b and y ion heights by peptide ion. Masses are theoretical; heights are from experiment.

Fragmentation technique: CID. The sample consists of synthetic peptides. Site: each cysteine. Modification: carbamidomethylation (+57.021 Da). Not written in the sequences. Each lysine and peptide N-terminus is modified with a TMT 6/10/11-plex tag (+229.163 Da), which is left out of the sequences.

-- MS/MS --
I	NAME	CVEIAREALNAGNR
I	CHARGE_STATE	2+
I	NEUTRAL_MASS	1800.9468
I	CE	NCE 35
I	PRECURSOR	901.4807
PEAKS
m/z=346.1833 int=4 annotation=y3, m/z=358.1959 int=11 annotation=y7(2+)
m/z=390.2009 int=46 annotation=b1, m/z=417.2205 int=11 annotation=y4
m/z=489.2693 int=46 annotation=b2, m/z=531.2634 int=14 annotation=y5
m/z=544.2920 int=7 annotation=b7(2+), m/z=592.8284 int=39 annotation=y11(2+)
m/z=618.3119 int=96 annotation=b3, m/z=636.3526 int=7 annotation=b9(2+)
m/z=644.3475 int=18 annotation=y6, m/z=657.3497 int=14 annotation=y12(2+)
m/z=693.3741 int=29 annotation=b10(2+), m/z=706.8839 int=21 annotation=y13(2+)
m/z=715.3846 int=71 annotation=y7, m/z=728.8926 int=14 annotation=b11(2+)
m/z=731.3959 int=39 annotation=b4, m/z=757.4034 int=36 annotation=b12(2+)
m/z=802.4330 int=36 annotation=b5, m/z=814.4248 int=100 annotation=b13(2+)
m/z=844.4272 int=50 annotation=y8, m/z=958.5342 int=29 annotation=b6
m/z=1000.5283 int=4 annotation=y9, m/z=1071.5654 int=11 annotation=y10
m/z=1087.5768 int=46 annotation=b7, m/z=1158.6139 int=14 annotation=b8
m/z=1184.6494 int=25 annotation=y11, m/z=1271.6979 int=14 annotation=b9
m/z=1313.6920 int=21 annotation=y12, m/z=1385.7408 int=21 annotation=b10
m/z=1456.7780 int=7 annotation=b11, m/z=1513.7994 int=7 annotation=b12
m/z=1627.8424 int=54 annotation=b13

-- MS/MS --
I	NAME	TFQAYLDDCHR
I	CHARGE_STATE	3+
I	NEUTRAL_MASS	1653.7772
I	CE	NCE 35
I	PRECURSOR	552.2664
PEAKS
m/z=175.1190 int=4 annotation=y1, m/z=236.6079 int=5 annotation=y3(2+)
m/z=294.1214 int=11 annotation=y4(2+), m/z=312.1779 int=5 annotation=y2
m/z=331.2179 int=2 annotation=b1, m/z=351.6348 int=7 annotation=y5(2+)
m/z=408.1769 int=20 annotation=y6(2+), m/z=472.2085 int=11 annotation=y3
m/z=478.2863 int=38 annotation=b2, m/z=489.7085 int=18 annotation=y7(2+)
m/z=525.2271 int=8 annotation=y8(2+), m/z=587.2355 int=15 annotation=y4
m/z=589.2564 int=2 annotation=y9(2+), m/z=606.3448 int=21 annotation=b3
m/z=662.7906 int=3 annotation=y10(2+), m/z=677.3820 int=82 annotation=b4
m/z=702.2624 int=100 annotation=y5, m/z=740.8400 int=8 annotation=b10(2+)
m/z=815.3464 int=40 annotation=y6, m/z=840.4453 int=34 annotation=b5
m/z=953.5294 int=4 annotation=b6, m/z=978.4098 int=7 annotation=y7
m/z=1049.4469 int=3 annotation=y8, m/z=1068.5563 int=5 annotation=b7
m/z=1183.5833 int=2 annotation=b8

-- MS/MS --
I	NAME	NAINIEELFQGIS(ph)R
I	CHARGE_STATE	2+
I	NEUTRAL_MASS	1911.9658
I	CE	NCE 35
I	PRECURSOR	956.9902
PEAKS
m/z=342.1173 int=3 annotation=y2, m/z=344.2131 int=7 annotation=b1
m/z=415.2502 int=16 annotation=b2, m/z=455.2014 int=5 annotation=y3
m/z=512.2228 int=7 annotation=y4, m/z=515.2419 int=4 annotation=y8(2+)
m/z=528.3343 int=22 annotation=b3, m/z=579.7632 int=2 annotation=y9(2+)
m/z=636.3052 int=8 annotation=y10(2+), m/z=640.2814 int=6 annotation=y5
m/z=642.3773 int=21 annotation=b4, m/z=693.3267 int=5 annotation=y11(2+)
m/z=749.8687 int=5 annotation=y12(2+), m/z=755.4613 int=25 annotation=b5
m/z=785.3873 int=9 annotation=y13(2+), m/z=787.3499 int=12 annotation=y6
m/z=884.5039 int=42 annotation=b6, m/z=900.4339 int=100 annotation=y7
m/z=1013.5465 int=32 annotation=b7, m/z=1029.4764 int=10 annotation=y8
m/z=1126.6306 int=27 annotation=b8, m/z=1158.5190 int=6 annotation=y9
m/z=1271.6031 int=6 annotation=y10, m/z=1273.6990 int=21 annotation=b9
m/z=1385.6461 int=8 annotation=y11, m/z=1401.7576 int=24 annotation=b10
m/z=1458.7791 int=6 annotation=b11, m/z=1498.7301 int=3 annotation=y12
m/z=1569.7672 int=5 annotation=y13, m/z=1571.8630 int=12 annotation=b12
m/z=1738.8615 int=3 annotation=b13

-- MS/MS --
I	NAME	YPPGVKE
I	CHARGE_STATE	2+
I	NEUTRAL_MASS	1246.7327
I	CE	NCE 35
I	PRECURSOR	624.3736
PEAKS
m/z=379.7341 int=8 annotation=y5(2+), m/z=393.2336 int=55 annotation=b1
m/z=428.2605 int=41 annotation=y6(2+), m/z=490.2863 int=3 annotation=b2
m/z=505.3183 int=6 annotation=y2, m/z=550.8470 int=10 annotation=b6(2+)
m/z=604.3867 int=2 annotation=y3, m/z=661.4082 int=9 annotation=y4
m/z=743.4290 int=2 annotation=b5, m/z=758.4610 int=12 annotation=y5
m/z=855.5137 int=100 annotation=y6

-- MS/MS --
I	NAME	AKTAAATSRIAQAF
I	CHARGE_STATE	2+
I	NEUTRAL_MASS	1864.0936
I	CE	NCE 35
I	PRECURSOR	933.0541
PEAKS
m/z=301.2073 int=2 annotation=b1, m/z=537.3396 int=8 annotation=b7(2+)
m/z=580.8556 int=6 annotation=b8(2+), m/z=658.4652 int=43 annotation=b2
m/z=705.4042 int=5 annotation=y6, m/z=715.4482 int=19 annotation=b10(2+)
m/z=750.9667 int=38 annotation=b11(2+), m/z=759.5129 int=19 annotation=b3
m/z=782.9540 int=29 annotation=y13(2+), m/z=792.4363 int=15 annotation=y7
m/z=814.9960 int=100 annotation=b12(2+), m/z=830.5500 int=15 annotation=b4
m/z=850.5146 int=73 annotation=b13(2+), m/z=893.4839 int=14 annotation=y8
m/z=901.5871 int=26 annotation=b5, m/z=964.5211 int=15 annotation=y9
m/z=972.6243 int=17 annotation=b6, m/z=1035.5582 int=16 annotation=y10
m/z=1073.6719 int=8 annotation=b7, m/z=1106.5953 int=22 annotation=y11
m/z=1160.7040 int=4 annotation=b8, m/z=1207.6429 int=33 annotation=y12
m/z=1316.8051 int=1 annotation=b9, m/z=1429.8892 int=1 annotation=b10
m/z=1500.9263 int=3 annotation=b11, m/z=1564.9009 int=9 annotation=y13

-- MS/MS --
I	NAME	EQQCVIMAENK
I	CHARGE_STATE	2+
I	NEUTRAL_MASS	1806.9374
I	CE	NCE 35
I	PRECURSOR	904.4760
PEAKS
m/z=359.2128 int=21 annotation=b1, m/z=376.2757 int=41 annotation=y1
m/z=411.2231 int=1 annotation=y5(2+), m/z=487.2714 int=13 annotation=b2
m/z=490.3187 int=40 annotation=y2, m/z=597.3146 int=4 annotation=y8(2+)
m/z=615.3300 int=23 annotation=b3, m/z=619.3613 int=29 annotation=y3
m/z=661.3439 int=4 annotation=y9(2+), m/z=690.3984 int=51 annotation=y4
m/z=775.3606 int=37 annotation=b4, m/z=821.4388 int=63 annotation=y5
m/z=874.4290 int=93 annotation=b5, m/z=934.5229 int=45 annotation=y6
m/z=987.5131 int=100 annotation=b6, m/z=1033.5913 int=15 annotation=y7
m/z=1118.5536 int=36 annotation=b7, m/z=1189.5907 int=23 annotation=b8
m/z=1193.6219 int=25 annotation=y8, m/z=1318.6333 int=25 annotation=b9
m/z=1321.6805 int=11 annotation=y9, m/z=1432.6761 int=27 annotation=b10
m/z=1449.7391 int=20 annotation=y10